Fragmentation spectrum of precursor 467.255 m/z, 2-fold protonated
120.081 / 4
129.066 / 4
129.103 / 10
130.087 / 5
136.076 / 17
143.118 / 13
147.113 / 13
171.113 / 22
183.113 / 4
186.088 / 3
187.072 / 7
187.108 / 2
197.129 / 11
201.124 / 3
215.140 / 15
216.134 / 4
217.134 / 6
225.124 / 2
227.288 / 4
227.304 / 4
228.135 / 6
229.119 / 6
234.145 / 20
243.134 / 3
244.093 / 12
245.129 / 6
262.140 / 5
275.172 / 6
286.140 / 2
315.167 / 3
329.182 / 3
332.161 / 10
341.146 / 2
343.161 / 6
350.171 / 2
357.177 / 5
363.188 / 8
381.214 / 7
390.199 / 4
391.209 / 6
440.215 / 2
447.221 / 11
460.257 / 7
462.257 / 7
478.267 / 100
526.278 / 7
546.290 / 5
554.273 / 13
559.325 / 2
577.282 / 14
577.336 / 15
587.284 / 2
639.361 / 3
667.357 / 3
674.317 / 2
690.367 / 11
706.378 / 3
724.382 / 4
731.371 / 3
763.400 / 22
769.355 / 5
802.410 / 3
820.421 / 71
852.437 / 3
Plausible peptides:
1. LGGEVPFSK, probability 99%
Mods: none | Elemental formula: C43H68N10O13 | Calculated mass: 932.4967 Da | Bonds covered: 8 of 8 | Neutral mass: 932.495 Da | Order not shown by the fragments: none
Labelled peaks:
ion	m/z
y1 +K	147.113
y2 +S	234.145
y3 +F	381.214
y4 +P	478.267
y5 +V	577.336
y6 +E	706.378
y7 +G	763.400
y8 +G	820.421
b2 +LG	171.113
b3 +G	228.135
b4 +E	357.177
y1-H2O	129.103
y1-NH3	130.087
y2-H2O	216.134
y4-H2O	460.257
y5-H2O	559.325
y8-H2O	802.410
a2	143.118
a4	329.182
internal GE	187.072
internal VP	197.129
internal EV-CO	201.124
internal PF-CO	217.134
internal EV	229.119
internal GGE	244.093
internal PF	245.129
internal GEV	286.140
internal PFS	332.161
internal GGEV	343.161
F immonium	120.081

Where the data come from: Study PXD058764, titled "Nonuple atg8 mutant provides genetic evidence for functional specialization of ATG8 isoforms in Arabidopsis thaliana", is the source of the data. The sample material stems from Arabidopsis thaliana. Experimental condition: strain: Col-0; material: seedlings, 7-day-old; extract: streptavidin pull-down of biotinylated proteins, on-bead trypsin digest. Proteins were digested with trypsin. Spectra were acquired by HCD fragmentation; the instrument was Orbitrap Exploris 480.